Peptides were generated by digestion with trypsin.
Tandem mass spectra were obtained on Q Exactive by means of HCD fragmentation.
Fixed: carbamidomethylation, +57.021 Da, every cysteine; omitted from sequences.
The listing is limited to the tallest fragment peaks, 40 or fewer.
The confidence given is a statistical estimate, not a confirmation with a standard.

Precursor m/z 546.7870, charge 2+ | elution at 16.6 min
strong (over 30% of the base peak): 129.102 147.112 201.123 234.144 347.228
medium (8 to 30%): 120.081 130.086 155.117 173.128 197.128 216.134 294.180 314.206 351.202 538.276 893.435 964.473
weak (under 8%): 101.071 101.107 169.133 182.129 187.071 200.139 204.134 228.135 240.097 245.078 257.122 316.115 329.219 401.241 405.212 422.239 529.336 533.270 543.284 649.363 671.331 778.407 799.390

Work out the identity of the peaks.
147.11 y1, 294.18 y2, 422.24 y3, 649.36 y5, 778.41 y6, 893.44 y7, 964.47 y8, 200.14 b2, 543.28 b5, 671.33 b6, 799.39 b7, 129.10 y1-H2O, 130.09 y1-NH3, 405.21 y3-NH3, 533.27 y4-NH3, 182.13 b2-H2O, 101.11 a1, 538.28 precursor-NH3(2+), 316.12 int ADE, 101.07 imm Q, 120.08 imm F

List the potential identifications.
KADEVQQFK (0.99)

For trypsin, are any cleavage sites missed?
1, C-terminal to K1.